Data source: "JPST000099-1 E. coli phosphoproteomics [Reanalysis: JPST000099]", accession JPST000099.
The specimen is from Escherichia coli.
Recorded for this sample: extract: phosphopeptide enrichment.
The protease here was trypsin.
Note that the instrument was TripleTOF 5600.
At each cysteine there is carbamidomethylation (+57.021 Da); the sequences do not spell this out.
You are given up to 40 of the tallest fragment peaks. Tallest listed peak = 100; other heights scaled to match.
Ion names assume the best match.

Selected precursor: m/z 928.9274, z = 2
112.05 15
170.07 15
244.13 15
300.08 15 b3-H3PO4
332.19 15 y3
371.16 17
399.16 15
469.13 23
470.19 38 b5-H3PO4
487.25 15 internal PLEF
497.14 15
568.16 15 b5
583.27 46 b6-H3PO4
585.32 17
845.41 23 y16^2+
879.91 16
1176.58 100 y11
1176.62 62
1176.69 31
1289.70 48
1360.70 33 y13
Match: S[+79.9663]DDVALPLEFTDAAANK
Confidence: 90%
PTMs: phosphorylation on S1
Calculated monoisotopic mass: 1855.8241 Da
Intensity explained: 51%
Bonds covered: 5 of 16
Source protein: Iron-sulfur cluster insertion protein ErpA (erpA, P0ACC5)
Protein positions: 2-18
Organism: Escherichia coli
Precursor neutral mass: 1855.840 Da